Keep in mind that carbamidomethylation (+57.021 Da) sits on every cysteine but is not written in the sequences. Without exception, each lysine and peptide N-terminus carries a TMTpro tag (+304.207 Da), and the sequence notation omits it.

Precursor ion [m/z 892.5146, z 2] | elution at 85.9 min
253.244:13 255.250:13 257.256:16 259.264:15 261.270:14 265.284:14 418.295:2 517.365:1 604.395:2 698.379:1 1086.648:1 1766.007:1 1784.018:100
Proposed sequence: IVSPSGAAVSCK
Estimated probability: 90%
Theoretical neutral mass: 1783.0159 Da | Share of listed intensity explained: 56% | Bond coverage: 4 of 11 | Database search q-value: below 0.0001 | Observed mass: 1783.015 Da | Order not shown by the fragments: P4-V9, S10-K12
Fragment annotation: b1 at 418.295, b2 at 517.365, b3 at 604.395, y3 at 698.379, b9 at 1086.648, precursor at 1784.018

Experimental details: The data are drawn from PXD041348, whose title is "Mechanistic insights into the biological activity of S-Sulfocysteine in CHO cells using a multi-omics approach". Organism: Cricetulus griseus. Experimental condition: run type: fraction series; strain: CHO-K1 GS; material: cells; extract: tryptic peptides, high pH reversed-phase fraction; fraction: fraction 4. Peptides were generated by digestion with trypsin. The instrument in this experiment was timsTOF Pro.